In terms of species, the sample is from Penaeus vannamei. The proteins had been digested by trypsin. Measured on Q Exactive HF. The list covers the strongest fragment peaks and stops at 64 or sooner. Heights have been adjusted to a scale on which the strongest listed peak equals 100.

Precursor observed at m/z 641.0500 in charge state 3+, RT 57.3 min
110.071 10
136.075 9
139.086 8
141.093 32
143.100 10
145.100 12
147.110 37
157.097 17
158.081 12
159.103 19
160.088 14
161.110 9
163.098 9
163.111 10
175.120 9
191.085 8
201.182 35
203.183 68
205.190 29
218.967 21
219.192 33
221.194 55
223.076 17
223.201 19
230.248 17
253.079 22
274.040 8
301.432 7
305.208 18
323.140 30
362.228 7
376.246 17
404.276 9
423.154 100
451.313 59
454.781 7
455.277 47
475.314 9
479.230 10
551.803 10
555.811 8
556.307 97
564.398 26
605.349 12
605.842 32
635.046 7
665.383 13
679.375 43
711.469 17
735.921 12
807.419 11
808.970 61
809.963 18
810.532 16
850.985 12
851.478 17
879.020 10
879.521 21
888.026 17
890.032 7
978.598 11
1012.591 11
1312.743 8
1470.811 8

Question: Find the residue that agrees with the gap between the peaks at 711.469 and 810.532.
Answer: The distance between the peaks is 99.063, which fits the residue mass of valine (V), 99.068.

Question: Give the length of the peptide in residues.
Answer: A total of 9 residues.

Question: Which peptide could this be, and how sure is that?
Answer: {"(+304.21)-GK(+304.21)DSDVFIK(+304.21)": "99%"}

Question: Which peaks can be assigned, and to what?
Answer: tag ion 305.208; b(1) 362.228; y(1) 451.313; b(3)++ 455.277; b(5)++ 556.307; y(2) 564.398; b(6)++ 605.842; parent-H2O+++ 635.046; b(7)++ 679.375; y(3) 711.469; b(8)++ 735.921; y(4) 810.532; y(6) 1012.591; b(8) 1470.811

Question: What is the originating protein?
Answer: Alpha glucosidase (glu, Q9NFY8), residues 403 to 411; number of other genes with the same peptide: 1.

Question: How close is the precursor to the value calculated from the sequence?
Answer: From the calculated m/z, 641.0556, an error of -8.7 ppm follows.

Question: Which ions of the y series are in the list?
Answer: y1, y2, y3, y4 and y6.

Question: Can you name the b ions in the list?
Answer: b1, b3, b5, b6, b7 and b8.